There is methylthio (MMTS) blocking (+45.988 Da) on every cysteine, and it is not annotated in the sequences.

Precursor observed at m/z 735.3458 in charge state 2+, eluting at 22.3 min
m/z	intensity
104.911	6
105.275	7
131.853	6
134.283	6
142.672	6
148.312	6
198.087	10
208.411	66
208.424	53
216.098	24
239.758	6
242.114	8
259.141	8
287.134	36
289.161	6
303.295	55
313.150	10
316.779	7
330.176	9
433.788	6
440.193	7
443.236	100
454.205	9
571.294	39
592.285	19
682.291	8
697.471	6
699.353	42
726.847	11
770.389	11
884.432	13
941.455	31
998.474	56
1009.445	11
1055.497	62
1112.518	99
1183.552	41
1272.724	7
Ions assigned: 198.087 -> b3-H2O; 216.098 -> b3; 259.141 -> a4; 287.134 -> b4; 289.161 -> y3; 443.236 -> y5; 454.205 -> b7-H2O; 571.294 -> y7; 592.285 -> y17^2+; 682.291 -> b11-H2O; 699.353 -> y9; 770.389 -> y10; 884.432 -> y12; 941.455 -> y13; 998.474 -> y14; 1009.445 -> b16-H2O; 1055.497 -> y15; 1112.518 -> y16; 1183.552 -> y17
Candidates:
#1 ASGAAGGGGGGAGAGAPGGGR | very strong, 99%
Formula: C56H92N24O23
Calculated mass: 1468.6767 Da
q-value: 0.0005
Observed mass: 1468.677 Da
Cleavage: one end was not made by the enzyme
Residues whose order the peaks leave open: A1-G3, G13-A14, G15-A16, P17-G18, G19-R21

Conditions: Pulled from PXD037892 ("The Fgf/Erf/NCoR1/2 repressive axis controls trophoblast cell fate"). The sample originates from Mus musculus. Protease for the digest: trypsin. Fragmentation method: HCD.